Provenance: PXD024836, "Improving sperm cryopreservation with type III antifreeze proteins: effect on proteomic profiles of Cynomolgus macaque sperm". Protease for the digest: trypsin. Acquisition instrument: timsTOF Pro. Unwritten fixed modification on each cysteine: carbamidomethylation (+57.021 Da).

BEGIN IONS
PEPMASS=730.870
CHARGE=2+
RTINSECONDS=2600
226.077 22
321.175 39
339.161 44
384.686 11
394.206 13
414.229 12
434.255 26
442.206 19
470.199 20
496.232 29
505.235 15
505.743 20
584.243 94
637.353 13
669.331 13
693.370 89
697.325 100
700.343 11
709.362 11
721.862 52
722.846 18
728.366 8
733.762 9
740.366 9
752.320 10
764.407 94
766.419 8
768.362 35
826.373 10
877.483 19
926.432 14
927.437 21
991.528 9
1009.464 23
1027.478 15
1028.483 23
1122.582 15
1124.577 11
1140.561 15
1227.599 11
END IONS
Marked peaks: 226.08 = b2, 321.18 = y3, 339.16 = b3, 434.26 = y4, 442.21 = a4, 470.20 = b4, 584.24 = b5, 669.33 = a6, 693.37 = y7, 697.33 = b6, 721.86 = parent-H2O(2+), 740.37 = a7, 764.41 = y8, 768.36 = b7, 877.48 = y9, 926.43 = b9, 991.53 = y10, 1009.46 = b10-H2O, 1027.48 = b10, 1122.58 = y11, 1140.56 = b11, 1227.60 = b12
Proposed sequence: QD(-18.01)LMNIAGTTLSSK (high)
PTMs: dehydration on D2 | Theoretical neutral mass: 1459.7341 Da | Explained intensity: 75%